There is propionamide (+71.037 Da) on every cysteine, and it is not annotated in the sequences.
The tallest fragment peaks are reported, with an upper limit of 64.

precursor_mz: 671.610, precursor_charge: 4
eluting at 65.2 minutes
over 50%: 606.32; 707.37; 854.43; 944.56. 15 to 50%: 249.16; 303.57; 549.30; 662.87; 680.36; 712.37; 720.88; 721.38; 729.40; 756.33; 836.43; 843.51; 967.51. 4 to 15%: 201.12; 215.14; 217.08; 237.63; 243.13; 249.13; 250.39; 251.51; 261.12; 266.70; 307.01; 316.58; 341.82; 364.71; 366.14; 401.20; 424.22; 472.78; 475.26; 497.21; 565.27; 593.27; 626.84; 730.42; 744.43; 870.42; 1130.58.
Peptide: VTLRPYLTPNNNGLYIFTGSSTVR
Estimated confidence: probable, 90%
Modified residues: none
Molecular formula: C121H191N33O36
Monoisotopic mass: 2682.4129 Da
Matched intensity: 70%
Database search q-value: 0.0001
From protein: Aminopeptidase N (ANPEP, P79098)
Protein positions: 84-107
Neutral mass: 2682.411 Da
Residues whose order the peaks leave open: V1-T2, L3-Y6, P9-G13, S20-R24
Ion assignments: 549.30: y5; 606.32: y6; 707.37: y7; 854.43: y8; 967.51: y9; 1130.58: y10; 201.12: b2; 730.42: b6; 843.51: b7; 944.56: b8; 472.78: b8(2+); 720.88: b13(2+); 836.43: y8-H2O; 475.26: y9-H2O(2+); 626.84: b11-NH3(2+); 712.37: b13-NH3(2+); 215.14: internal-TL; 249.13: internal-FT; 261.12: internal-PY; 424.22: internal-YIF; 497.21: internal-PNNNG; 721.38: b13(2+) 13C

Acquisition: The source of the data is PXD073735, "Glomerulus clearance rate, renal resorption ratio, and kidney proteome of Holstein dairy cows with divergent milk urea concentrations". The biological material was derived from Bos taurus. Recorded for this sample: strain: German Holstein; material: kidney cortex and medulla; medium: total mixed ration, 15% crude protein. Proteolysis: trypsin. The data come from Q Exactive HF.